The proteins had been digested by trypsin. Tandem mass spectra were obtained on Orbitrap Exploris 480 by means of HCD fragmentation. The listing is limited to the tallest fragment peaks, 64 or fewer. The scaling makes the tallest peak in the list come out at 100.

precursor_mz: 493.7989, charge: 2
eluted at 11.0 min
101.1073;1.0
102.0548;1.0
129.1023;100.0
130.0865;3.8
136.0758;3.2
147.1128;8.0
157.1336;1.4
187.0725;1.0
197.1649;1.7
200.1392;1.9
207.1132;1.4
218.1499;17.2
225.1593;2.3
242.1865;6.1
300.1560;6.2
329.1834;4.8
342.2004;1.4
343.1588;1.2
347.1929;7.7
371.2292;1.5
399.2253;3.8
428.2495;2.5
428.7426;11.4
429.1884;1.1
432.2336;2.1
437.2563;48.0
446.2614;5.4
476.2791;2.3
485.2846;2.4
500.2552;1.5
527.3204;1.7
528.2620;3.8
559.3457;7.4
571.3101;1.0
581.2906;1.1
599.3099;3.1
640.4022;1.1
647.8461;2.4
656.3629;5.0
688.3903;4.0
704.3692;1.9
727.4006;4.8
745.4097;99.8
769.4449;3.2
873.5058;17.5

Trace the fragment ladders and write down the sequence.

The precursor is at m/z 493.7989, its charge is 2+, and its neutral mass is 985.583 Da.

y fragments, read from the C-terminus, starting with one water and one proton (19.018):
y1 147.1128: +128.0950 = K
y2 218.1499: +71.0371 = A
y3 347.1929: +129.0430 = E
y4 446.2614: +99.0685 = V
y5 559.3457: +113.0843 = L/I
y6 688.3903: +129.0446 = E
y7 745.4097: +57.0194 = G
y8 873.5058: +128.0961 = K
Gap from the last y ion to MH+: 113.08 = L/I

b series, read from the N-terminus, beginning at a proton (1.007):
b2 242.1865: +241.1792 = perhaps K + L/I (order unknown)
b 428.2495: +186.0630 = perhaps W, or A + D, or E + G (order unknown)
b 640.4022: +212.1527 = perhaps L/I + V (order unknown)
b 769.4449: +129.0427 = E
Gap from the last b ion to MH+ - H2O: 199.14 = perhaps A + K (order unknown)

Peptide match IKGELVEAK; calc. mass 985.581 Da. Telling L from I takes more than these masses.

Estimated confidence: 0.99
Peak labels:
* 147.11 = y1
* 218.15 = y2
* 347.19 = y3
* 446.26 = y4
* 559.35 = y5
* 688.39 = y6
* 745.41 = y7
* 873.51 = y8
* 437.26 = y8(2+)
* 242.19 = b2
* 428.25 = b4
* 640.40 = b6
* 769.44 = b7
* 129.10 = y1-H2O
* 130.09 = y1-NH3
* 200.14 = y2-H2O
* 329.18 = y3-H2O
* 727.40 = y7-H2O
* 428.74 = y8-NH3(2+)
* 225.16 = b2-NH3
* 485.28 = prec-NH3(2+)
* 187.07 = internal-GE
* 300.16 = internal-GEL
* 342.20 = internal-ELV
* 399.23 = internal-GELV
* 101.11 = imm(K)
* 102.05 = imm(E)